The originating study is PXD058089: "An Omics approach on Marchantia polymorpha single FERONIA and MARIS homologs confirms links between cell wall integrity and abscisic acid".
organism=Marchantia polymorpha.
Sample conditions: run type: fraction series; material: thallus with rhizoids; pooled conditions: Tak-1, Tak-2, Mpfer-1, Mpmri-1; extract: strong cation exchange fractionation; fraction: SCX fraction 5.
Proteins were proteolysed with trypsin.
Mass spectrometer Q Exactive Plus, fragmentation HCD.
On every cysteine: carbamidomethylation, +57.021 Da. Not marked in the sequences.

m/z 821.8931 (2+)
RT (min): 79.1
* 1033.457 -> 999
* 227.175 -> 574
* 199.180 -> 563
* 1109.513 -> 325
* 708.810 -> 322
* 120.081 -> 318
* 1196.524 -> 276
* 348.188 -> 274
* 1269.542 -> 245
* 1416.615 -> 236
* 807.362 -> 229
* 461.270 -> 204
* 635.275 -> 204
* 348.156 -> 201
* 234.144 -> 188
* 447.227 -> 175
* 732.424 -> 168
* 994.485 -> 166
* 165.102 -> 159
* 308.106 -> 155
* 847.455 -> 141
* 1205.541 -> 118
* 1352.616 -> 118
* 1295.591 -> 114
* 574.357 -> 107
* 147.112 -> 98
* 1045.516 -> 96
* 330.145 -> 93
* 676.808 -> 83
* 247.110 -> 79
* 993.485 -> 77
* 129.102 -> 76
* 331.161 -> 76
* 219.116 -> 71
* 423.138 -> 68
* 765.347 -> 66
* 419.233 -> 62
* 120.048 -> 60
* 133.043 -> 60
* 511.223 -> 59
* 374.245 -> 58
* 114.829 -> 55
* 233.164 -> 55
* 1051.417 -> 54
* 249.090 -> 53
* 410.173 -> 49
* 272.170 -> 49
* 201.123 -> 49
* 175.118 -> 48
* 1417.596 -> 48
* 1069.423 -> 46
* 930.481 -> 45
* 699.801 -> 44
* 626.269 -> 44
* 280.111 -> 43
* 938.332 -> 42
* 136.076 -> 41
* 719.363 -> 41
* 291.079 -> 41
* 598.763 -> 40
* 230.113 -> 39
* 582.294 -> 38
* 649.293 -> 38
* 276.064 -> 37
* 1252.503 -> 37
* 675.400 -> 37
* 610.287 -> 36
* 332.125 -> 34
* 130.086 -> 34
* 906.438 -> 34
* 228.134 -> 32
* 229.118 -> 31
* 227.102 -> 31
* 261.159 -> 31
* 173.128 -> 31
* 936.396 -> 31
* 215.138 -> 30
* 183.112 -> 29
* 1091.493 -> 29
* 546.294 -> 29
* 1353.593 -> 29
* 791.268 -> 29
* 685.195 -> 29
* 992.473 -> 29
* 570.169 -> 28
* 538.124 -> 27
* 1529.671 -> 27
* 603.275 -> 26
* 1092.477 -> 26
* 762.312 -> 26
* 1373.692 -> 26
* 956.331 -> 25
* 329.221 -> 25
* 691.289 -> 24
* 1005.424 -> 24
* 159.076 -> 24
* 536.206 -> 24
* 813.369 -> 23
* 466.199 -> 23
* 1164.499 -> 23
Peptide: ILFCDM[+15.9949]DGTLLNSK
Certainty: very strong, 99%
Elemental formula: C70H115N17O24S2 | Theoretical neutral mass: 1641.7742 Da | Precursor mass error: -1.6 ppm | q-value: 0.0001 | Residues the ladder does not order: none
Fragment annotation: 227.18 = b(2)+; 199.18 = a(2)+; 1109.51 = y(10)+; 708.81 = y(12)++; 120.08 = imm F; 348.19 = y(3)+; 1269.54 = y(11)+; 1416.62 = y(12)+; 461.27 = y(4)+; 635.28 = y(11)++; 234.14 = y(2)+; 732.42 = y(7)+; 994.49 = y(9)+; 308.11 = internal FC; 847.46 = y(8)+; 1205.54 = y(11)-CH4SO+; 1352.62 = y(12)-CH4SO+; 1295.59 = b(11)+; 574.36 = y(5)+; 147.11 = y(1)+; 1045.52 = y(10)-CH4SO+; 676.81 = y(12)-CH4SO++; 129.10 = y(1)-H2O+; 331.16 = y(3)-NH3+; 765.35 = y(13)++; 133.04 = imm C(cam); 374.25 = b(3)+; 233.16 = internal LF-CO; 1051.42 = b(9)-H2O+; 1069.42 = b(9)+; 930.48 = y(9)-CH4SO+; 699.80 = y(12)-H2O++; 626.27 = y(11)-H2O++; 280.11 = internal FC-CO; 649.29 = b(5)+; 276.06 = internal CD; 1252.50 = y(11)-NH3+; 675.40 = y(6)+; 130.09 = y(1)-NH3+; 228.13 = internal LN; 261.16 = internal LF; 215.14 = internal TL; 1091.49 = y(10)-H2O+; 570.17 = internal FCDM[+15.9949]; 538.12 = internal CDM[+15.9949]D; 1529.67 = y(13)+; 603.28 = y(11)-CH4SO++; 1092.48 = y(10)-NH3+; 159.08 = internal GT; 813.37 = precursor-NH3++; 1164.50 = b(10)-H2O+